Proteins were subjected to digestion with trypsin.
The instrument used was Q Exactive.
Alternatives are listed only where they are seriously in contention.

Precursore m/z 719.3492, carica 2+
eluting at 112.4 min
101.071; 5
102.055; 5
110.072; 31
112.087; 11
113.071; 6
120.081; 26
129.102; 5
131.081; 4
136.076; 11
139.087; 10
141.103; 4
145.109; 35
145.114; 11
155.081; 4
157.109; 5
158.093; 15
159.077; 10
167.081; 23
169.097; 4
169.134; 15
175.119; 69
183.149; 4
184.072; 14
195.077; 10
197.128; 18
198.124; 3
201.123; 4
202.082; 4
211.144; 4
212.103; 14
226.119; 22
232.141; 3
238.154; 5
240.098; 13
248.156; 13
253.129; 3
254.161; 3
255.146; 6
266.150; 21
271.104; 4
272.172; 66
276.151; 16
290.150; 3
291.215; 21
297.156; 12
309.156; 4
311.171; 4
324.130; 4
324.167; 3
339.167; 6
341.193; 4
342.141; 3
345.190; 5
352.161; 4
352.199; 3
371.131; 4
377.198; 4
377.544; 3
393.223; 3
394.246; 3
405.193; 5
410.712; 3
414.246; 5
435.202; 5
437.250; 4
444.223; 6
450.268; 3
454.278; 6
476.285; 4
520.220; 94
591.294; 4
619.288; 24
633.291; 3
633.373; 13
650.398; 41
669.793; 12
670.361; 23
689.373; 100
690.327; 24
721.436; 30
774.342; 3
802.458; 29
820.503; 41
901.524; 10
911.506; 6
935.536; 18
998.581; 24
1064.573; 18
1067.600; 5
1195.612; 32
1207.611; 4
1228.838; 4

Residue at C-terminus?
R, that is, arginine.

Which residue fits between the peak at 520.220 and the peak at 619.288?
A gap of 99.068 fits valine (V), residue mass 99.068.

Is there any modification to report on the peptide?
Reportable modification: yes; an iTRAQ 4-plex tag on the N-terminus and phosphorylation on S9.

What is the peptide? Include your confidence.
[iTRAQ4plex]-MEDVAPVLS[Phospho]PR
Reliability: 0.99

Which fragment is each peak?
immonium E at 102.055, immonium R-17 at 112.087, int. AP-28 at 141.103, intact tag at 145.109, y1-18 at 157.109, y1-17 at 158.093, int. AP at 169.097, int. PV-28 at 169.134, y1 at 175.119, int. PV at 197.128, a1 at 248.156, y2-18 at 254.161, y2-17 at 255.146, y2 at 272.172, b1 at 276.151, y3-98 at 341.193, a2 at 377.198, b2 at 405.193, y4-98 at 454.278, b3 at 520.220, a4 at 591.294, b4 at 619.288, y6-98 at 650.398, precursor-98^2 at 670.361, b5 at 690.327, y7-98 at 721.436, y8-98 at 820.503, y9-98 at 935.536, y10-98 at 1064.573